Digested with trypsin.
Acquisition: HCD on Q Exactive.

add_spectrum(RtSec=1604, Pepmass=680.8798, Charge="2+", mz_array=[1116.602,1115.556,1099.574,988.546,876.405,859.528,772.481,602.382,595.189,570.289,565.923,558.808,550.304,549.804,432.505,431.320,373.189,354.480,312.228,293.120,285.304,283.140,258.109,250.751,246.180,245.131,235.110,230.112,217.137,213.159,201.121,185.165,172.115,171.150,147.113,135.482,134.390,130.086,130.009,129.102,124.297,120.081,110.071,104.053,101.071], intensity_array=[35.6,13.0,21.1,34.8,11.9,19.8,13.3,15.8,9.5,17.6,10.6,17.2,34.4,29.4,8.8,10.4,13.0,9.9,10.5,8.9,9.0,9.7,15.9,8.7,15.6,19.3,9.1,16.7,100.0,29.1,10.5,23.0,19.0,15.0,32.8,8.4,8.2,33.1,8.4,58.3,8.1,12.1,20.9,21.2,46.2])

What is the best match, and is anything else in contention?
MIQESAVKDIVK 99%

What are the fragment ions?
y1 147.113; y2 246.180; y5 602.382; y7 772.481; y8 859.528; y10++ 558.808; b2 245.131; b3 373.189; b10 1115.556; y1-H2O 129.102; y1-NH3 130.086; y10-H2O++ 549.804; y10-NH3++ 550.304; a2 217.137; int IV-CO 185.165; int IV 213.159; int QE-CO 230.112; int QE 258.109; immonium Q 101.071; immonium M 104.053

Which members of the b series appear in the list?
b2, b3 and b10.

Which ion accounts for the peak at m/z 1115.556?
m/z 1115.556 is b10: the first 10 residues (MIQESAVKDI), charge 1+.

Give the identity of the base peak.
The peak at m/z 217.137 comes from a2, that is, the first 2 residues (MI), charge 1+, minus CO.

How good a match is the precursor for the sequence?
Taking 680.8789 as the calculated m/z, the error equals +1.4 ppm.